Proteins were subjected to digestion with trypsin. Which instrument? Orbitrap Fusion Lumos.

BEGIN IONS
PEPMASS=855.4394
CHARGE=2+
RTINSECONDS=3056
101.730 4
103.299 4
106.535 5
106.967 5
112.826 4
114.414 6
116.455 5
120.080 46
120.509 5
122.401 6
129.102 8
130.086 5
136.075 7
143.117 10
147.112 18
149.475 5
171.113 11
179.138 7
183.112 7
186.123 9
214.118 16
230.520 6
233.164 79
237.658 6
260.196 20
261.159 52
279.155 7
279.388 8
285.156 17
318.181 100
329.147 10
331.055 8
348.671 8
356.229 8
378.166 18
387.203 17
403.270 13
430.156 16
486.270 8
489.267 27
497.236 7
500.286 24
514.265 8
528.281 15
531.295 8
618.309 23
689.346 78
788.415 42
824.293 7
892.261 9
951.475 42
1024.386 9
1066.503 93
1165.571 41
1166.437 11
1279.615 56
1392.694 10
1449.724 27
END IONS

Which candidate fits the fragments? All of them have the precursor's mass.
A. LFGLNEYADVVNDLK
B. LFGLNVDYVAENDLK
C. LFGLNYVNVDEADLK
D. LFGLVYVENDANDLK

Option: B; peptide: LFGLNVDYVAENDLK. Matched fragment ions of the b and y series: 9 for A, 14 for B, 8 for C and 8 for D.

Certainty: confident, 99%
What each peak is: 120.080 -> F immonium, 129.102 -> y1-18, 130.086 -> y1-17, 136.075 -> Y immonium, 143.117 -> int(GL-28), 147.112 -> y1, 171.113 -> int(GL), 186.123 -> int(NV-28), 214.118 -> int(NV), 233.164 -> a2, 260.196 -> y2, 261.159 -> b2, 285.156 -> int(GLN), 318.181 -> b3, 329.147 -> int(NVD), 378.166 -> int(VDY), 430.156 -> int(AEND), 489.267 -> y4, 528.281 -> b5-17, 618.309 -> y5, 689.346 -> y6, 788.415 -> y7, 951.475 -> y8, 1066.503 -> y9, 1165.571 -> y10, 1279.615 -> y11, 1392.694 -> y12, 1449.724 -> y13